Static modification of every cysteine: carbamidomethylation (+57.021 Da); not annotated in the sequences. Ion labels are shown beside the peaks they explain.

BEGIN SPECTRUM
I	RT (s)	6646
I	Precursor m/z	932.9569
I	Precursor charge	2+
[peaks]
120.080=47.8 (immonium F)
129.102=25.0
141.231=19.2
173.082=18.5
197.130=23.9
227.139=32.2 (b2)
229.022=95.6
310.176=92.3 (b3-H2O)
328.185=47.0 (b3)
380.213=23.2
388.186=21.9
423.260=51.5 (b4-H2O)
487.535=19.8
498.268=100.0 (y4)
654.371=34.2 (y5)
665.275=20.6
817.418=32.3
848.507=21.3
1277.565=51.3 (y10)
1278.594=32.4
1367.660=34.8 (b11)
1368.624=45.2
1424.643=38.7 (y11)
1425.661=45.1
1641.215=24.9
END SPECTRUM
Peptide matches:
  [Acetyl]-ALTLFDTDEYRPPVW: fairly confident
Modifications: acetylation on the N-terminus; Molecular formula: C88H125N19O26; Theoretical neutral mass: 1863.9043 Da; Error: -2.7 ppm; Explained intensity: 53%; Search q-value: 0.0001; Source protein: N-chimaerin (CHN1, P15882); Position in protein: 2-16; Stretches of unproven order: A1-L2, D6-Y10, P12-W15

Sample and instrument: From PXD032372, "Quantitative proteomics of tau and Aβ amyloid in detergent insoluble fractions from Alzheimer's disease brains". This sample is of Homo sapiens origin. Sarkosyl-insoluble pellets from frontal cortex of Alzheimer's disease brains were analysed by quantitative proteomics to measure amyloid-beta and tau peptides and their modifications. All runs are from AD brains; there is no control group. The sample: material: frontal cortex; clinical group: Alzheimer's disease. The protein sample was treated with Lys-N for digestion. Tandem mass spectra were obtained on Orbitrap Eclipse by means of HCD fragmentation.